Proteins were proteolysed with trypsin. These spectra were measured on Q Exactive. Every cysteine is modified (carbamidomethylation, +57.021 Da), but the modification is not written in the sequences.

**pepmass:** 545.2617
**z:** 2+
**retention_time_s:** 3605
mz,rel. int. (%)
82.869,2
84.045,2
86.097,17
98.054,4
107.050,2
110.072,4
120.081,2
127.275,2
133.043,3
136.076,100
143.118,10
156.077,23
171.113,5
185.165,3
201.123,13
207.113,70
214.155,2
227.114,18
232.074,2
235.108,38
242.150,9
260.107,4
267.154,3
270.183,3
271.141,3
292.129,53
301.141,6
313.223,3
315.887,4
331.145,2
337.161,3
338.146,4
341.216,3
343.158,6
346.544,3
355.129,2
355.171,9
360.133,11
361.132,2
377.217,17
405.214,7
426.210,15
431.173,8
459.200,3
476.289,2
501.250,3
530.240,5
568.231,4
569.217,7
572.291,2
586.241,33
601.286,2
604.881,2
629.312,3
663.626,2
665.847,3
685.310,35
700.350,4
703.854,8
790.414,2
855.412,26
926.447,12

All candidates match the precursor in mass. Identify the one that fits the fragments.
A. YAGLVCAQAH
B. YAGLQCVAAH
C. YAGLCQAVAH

Choose A, YAGLVCAQAH. How many b and y ions match? 12 for A, 9 for B and 9 for C.

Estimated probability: 99%
Assignments: 84.045 [Imm-Q-NH3] | 86.097 [Imm-L/I] | 110.072 [Imm-H] | 133.043 [Imm-C(cam)] | 136.076 [Imm-Y] | 143.118 [internal GL-CO] | 156.077 [y1] | 171.113 [internal GL] | 207.113 [a2] | 227.114 [y2] | 232.074 [internal CA] | 235.108 [b2] | 242.150 [internal AGL] | 260.107 [internal VC] | 270.183 [internal GLV] | 271.141 [internal AQA] | 292.129 [b3] | 331.145 [internal VCA] | 337.161 [y3-H2O] | 338.146 [y3-NH3] | 341.216 [internal AGLV] | 343.158 [y6²⁺] | 355.171 [y3] | 360.133 [internal CAQ] | 377.217 [a4] | 405.214 [b4] | 426.210 [y4] | 431.173 [internal CAQA] | 459.200 [internal VCAQ] | 569.217 [y5-NH3] | 586.241 [y5] | 685.310 [y6] | 855.412 [y8] | 926.447 [y9]